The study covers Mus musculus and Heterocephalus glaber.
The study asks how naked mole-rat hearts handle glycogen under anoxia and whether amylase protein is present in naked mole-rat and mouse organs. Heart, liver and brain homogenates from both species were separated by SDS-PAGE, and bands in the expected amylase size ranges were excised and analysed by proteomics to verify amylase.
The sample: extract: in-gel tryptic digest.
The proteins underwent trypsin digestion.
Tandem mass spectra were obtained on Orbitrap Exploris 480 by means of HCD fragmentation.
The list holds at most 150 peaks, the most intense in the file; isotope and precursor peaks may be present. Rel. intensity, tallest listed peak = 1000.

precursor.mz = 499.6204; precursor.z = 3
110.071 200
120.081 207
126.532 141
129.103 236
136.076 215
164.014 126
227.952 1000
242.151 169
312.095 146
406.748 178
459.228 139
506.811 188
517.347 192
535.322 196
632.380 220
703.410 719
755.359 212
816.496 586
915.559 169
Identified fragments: y4 = 517.347; y5 +D = 632.380; y6 +A = 703.410; y7 +L = 816.496; y8 +V = 915.559; y9^2 +P = 506.811; y10^2 +G = 535.322; b2 +IQ = 242.151; y1-H2O = 129.103
ID: IQDAGPVLADTLRK - 99%
Modifications: none | Chemical formula: C65H113N19O21 | Monoisotopic mass: 1495.8358 Da | Precursor mass error: +2.4 ppm | Intensity explained: 51% | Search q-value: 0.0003 | Protein: Hydroxyacid-oxoacid transhydrogenase, mitochondrial (Adhfe1, A0AAX6P236) | Protein positions: 408-421 | Measured neutral mass: 1495.839 Da